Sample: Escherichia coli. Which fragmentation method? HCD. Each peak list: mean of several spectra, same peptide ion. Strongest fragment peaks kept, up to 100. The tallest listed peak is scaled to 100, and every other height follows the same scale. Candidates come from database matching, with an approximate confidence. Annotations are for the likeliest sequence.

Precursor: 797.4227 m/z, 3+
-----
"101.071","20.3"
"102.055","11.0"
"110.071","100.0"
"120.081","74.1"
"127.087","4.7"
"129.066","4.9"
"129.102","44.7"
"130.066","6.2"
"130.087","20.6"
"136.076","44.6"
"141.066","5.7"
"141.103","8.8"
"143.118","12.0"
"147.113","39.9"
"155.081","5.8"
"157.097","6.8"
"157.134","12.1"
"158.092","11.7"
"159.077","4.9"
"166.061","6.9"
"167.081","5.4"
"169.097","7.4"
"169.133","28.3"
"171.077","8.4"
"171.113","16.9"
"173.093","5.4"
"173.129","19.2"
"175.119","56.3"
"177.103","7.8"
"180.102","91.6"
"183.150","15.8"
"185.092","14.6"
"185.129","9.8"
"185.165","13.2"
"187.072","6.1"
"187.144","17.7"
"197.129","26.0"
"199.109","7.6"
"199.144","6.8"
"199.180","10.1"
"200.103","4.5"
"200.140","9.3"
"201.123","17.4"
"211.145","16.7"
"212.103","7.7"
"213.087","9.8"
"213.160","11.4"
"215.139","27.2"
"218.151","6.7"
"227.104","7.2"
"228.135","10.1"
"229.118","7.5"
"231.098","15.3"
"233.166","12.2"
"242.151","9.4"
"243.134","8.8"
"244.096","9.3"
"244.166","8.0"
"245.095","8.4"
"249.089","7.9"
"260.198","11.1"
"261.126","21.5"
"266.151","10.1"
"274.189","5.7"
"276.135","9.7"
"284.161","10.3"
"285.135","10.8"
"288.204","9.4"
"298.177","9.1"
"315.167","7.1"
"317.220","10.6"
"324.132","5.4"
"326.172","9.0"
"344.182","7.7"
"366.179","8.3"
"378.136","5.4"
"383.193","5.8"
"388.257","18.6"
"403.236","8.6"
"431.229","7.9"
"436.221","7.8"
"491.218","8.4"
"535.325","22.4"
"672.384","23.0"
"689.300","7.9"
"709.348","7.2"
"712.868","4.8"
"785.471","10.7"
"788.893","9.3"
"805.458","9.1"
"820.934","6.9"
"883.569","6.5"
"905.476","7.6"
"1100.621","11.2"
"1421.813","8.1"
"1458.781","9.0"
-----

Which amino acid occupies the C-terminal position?
Lysine, i.e. K.

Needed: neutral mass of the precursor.
That works out to 2389.246 Da: (m/z − 1.00728) × 3.

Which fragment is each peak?
ion	m/z
y1	147.113
y2	260.198
y3	317.220
y4	388.257
y5	535.325
y6	672.384
y7	785.471
y10	1100.621
b2	261.126
b4	491.218
y1-H2O	129.102
y1-NH3	130.087
b2-CH4SO	197.129
b3-CH4SO	298.177
b8-CH4SO	905.476
int. AGL	242.151
int. FAG	276.135
int. DHA	324.132
int. TEI-H2O	326.172
int. TEI	344.182
int. LHD	366.179
int. M[Oxidation]TE	378.136
imm. E	102.055
imm. H	110.071
imm. F	120.081

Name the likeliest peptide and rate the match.
LM[Oxidation]TEILHDHAIDTVIHFAGLK
Confidence: 0.99
Other contenders: nothing close